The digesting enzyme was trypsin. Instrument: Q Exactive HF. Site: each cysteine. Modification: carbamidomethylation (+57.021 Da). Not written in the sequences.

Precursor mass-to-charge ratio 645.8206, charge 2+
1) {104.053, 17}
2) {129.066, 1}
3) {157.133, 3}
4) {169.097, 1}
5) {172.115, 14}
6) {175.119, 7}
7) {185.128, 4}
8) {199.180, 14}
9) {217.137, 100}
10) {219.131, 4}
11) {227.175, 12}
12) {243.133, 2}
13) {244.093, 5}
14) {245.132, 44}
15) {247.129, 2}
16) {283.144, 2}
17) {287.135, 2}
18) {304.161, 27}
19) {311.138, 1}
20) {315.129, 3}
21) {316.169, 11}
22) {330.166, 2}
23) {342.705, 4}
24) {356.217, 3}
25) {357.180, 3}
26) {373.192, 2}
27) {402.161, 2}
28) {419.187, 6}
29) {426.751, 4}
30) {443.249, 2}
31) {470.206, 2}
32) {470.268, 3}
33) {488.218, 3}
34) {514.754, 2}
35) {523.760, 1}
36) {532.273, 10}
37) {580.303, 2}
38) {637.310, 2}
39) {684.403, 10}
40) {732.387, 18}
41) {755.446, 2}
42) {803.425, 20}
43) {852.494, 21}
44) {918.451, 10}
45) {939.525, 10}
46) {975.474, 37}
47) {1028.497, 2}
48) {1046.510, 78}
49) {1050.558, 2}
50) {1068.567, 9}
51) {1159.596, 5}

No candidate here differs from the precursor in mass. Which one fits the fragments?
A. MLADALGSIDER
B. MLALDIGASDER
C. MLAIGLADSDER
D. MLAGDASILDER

Final answer: D, MLAGDASILDER. Matches (b and y ions) = 11 for A, 10 for B, 10 for C and 16 for D.

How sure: 99%
Annotated peaks: 175.119 y1+ +R; 304.161 y2+ +E; 419.187 y3+ +D; 532.273 y4+ +L; 732.387 y6+ +SI; 803.425 y7+ +A; 918.451 y8+ +D; 975.474 y9+ +G; 1046.510 y10+ +A; 523.760 y10++; 1159.596 y11+ +L; 580.303 y11++; 245.132 b2+ +ML; 316.169 b3+ +A; 373.192 b4+ +G; 488.218 b5+ +D; 287.135 y2-NH3+; 402.161 y3-NH3+; 1028.497 y10-H2O+; 514.754 y10-H2O++; 470.206 b5-H2O+; 217.137 a2+; 637.310 p-NH3++; 129.066 int. AG; 157.133 int. LA-CO; 185.128 int. LA; 199.180 int. IL-CO; 227.175 int. IL; 244.093 int. AGD; 315.129 int. AGDA; 357.180 int. LAGD; 104.053 imm M